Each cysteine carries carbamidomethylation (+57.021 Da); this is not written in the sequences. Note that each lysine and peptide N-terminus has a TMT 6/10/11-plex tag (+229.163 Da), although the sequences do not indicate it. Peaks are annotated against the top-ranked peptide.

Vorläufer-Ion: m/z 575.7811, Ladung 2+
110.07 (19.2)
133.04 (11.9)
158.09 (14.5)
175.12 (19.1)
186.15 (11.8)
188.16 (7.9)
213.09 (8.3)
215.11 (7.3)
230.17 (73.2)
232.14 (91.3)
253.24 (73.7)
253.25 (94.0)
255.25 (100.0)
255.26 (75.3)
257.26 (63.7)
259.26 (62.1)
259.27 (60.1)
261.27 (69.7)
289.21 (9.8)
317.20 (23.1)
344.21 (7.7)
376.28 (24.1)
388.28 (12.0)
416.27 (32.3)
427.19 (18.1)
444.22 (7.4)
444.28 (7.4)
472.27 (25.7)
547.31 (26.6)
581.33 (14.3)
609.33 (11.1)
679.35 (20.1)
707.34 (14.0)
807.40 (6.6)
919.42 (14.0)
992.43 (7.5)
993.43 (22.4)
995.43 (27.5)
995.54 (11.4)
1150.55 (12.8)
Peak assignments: 175.12 [y1+ +R] | 232.14 [y2+ +G] | 444.22 [y4+ +PD] | 317.20 [b1+ +S] | 416.27 [b2+ +V] | 547.31 [b3+ +M] | 707.34 [b4+ +C] | 919.42 [b6+ +PD] | 158.09 [y1-NH3+] | 215.11 [y2-NH3+] | 427.19 [y4-NH3+] | 289.21 [a1+] | 388.28 [a2+] | 679.35 [a4+] | 1150.55 [parent+] | 133.04 [immonium C(cam)] | 230.17 [intact tag]
Rank 1: SVMCPDGR, 99%
Modifications: only the fixed ones
Elemental formula: C43[13C]4H80N13[15N]O15S2
Theoretical neutral mass: 1149.5474 Da
Explained intensity: 33%
Bonds covered: 6 of 7
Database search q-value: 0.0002
Measured neutral mass: 1149.548 Da
Stretches of unproven order: P5-D6

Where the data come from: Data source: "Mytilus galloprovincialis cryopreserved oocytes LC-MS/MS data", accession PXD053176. The sample material stems from Mytilus galloprovincialis. Recorded for this sample: material: oocytes; multiplexed conditions: seawater control, DMSO 1.5 M, ethylene glycol 1.5 M, each cryoprotectant with flash freezing or monitored slow freezing; fraction: 3. Enzymatic digestion was performed using trypsin. Measured on LTQ Orbitrap Elite.